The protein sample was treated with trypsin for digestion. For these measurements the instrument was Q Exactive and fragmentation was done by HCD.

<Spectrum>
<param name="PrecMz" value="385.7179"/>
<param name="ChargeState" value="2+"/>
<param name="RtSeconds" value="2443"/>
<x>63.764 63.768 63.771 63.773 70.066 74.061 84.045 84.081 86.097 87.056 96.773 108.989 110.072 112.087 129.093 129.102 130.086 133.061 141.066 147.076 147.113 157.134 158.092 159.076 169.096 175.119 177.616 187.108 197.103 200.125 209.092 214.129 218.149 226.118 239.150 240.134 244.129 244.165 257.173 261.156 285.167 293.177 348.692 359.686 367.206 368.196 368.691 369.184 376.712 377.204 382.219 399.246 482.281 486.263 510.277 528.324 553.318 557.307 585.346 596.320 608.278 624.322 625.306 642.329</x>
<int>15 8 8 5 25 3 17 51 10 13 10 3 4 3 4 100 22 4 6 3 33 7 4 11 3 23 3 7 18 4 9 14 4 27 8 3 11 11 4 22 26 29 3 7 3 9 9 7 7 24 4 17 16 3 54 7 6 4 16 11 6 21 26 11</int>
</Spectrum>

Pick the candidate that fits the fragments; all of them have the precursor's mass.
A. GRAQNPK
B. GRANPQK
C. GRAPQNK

C, sequence GRAPQNK. The counts of b and y ions that match are 7 for A, 6 for B and 9 for C.

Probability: 95%
Matched peaks:
y1-H2O: 129.102
b5: 510.277
immonium K-NH3: 84.081
y1: 147.113
b3: 285.167
immonium P: 70.066
precursor-NH3²⁺: 377.204
y1-NH3: 130.086
y2: 261.156
b6: 624.322
b2-NH3: 197.103
immonium Q-NH3: 84.045
a5: 482.281
b2: 214.129
immonium N: 87.056
y2-NH3: 244.129
precursor-H2O²⁺: 376.712
b4: 382.219
y5: 557.307
a3: 257.173
y4: 486.263
immonium R-NH3: 112.087
y6-NH3²⁺: 348.692